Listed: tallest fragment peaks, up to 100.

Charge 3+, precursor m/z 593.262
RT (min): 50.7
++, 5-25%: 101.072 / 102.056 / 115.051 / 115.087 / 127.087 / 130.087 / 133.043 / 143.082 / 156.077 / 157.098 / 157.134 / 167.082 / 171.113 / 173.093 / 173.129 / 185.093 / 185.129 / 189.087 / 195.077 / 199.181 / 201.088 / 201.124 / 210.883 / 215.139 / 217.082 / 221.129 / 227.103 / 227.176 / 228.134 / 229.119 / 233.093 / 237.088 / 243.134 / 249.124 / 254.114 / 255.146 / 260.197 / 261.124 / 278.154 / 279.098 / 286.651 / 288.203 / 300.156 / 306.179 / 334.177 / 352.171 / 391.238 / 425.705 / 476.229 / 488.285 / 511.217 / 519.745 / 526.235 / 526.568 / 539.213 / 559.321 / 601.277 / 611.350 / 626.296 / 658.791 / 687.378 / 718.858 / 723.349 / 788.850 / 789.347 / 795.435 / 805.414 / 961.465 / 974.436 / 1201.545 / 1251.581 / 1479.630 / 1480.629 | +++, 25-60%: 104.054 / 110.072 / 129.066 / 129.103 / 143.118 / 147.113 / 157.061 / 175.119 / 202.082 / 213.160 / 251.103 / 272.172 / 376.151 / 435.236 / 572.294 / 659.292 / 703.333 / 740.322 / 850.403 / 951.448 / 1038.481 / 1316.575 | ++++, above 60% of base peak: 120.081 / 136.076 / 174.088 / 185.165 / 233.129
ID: NSPYDYSTFMHYPR
Confidence: 0.99
Calculated mass: 1776.7566 Da | Intensity explained: 59% | Source protein: Metalloendopeptidase (LOC116292807, A0A6P8HTK3) | Precursor neutral mass: 1776.764 Da | Order taken from the database: N1-S2
What each peak is: Imm-M at 104.054, Imm-H at 110.072, Imm-F at 120.081, Imm-Y at 136.076, SP-CO internal at 157.098, SP-H2O internal at 167.082, a2 at 174.088, y1 at 175.119, SP internal at 185.093, ST internal at 189.087, b2 at 202.082, TF-CO internal at 221.129, YS-H2O internal at 233.093, PY-CO internal at 233.129, TF internal at 249.124, YS internal at 251.103, y2-NH3 at 255.146, PY internal at 261.124, y2 at 272.172, YD internal at 279.098, y4++ at 286.651, y5++ at 352.171, PYD internal at 376.151, y6++ at 425.705, y3 at 435.236, y7++ at 476.229, y8++ at 519.745, y12+++ at 526.235, y12+++ M+1 at 526.568, PYDY internal at 539.213, y4 at 572.294, y9++ at 601.277, y10++ at 658.791, y10++ M+1 at 659.292, y5 at 703.333, y11++ at 740.322, y12++ at 788.850, y12++ M+1 at 789.347, y6 at 850.403, y7 at 951.448, y8 at 1038.481, y9 at 1201.545, y10 at 1316.575, y11 at 1479.630, y11 M+1 at 1480.629

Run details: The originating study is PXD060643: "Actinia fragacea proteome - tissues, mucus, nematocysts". The biological material was derived from Actinia fragacea. Experimental condition: extract: SDT buffer protein extract, trypsin digest. Digested with trypsin. Recorded with HCD fragmentation (instrument: Q Exactive HF).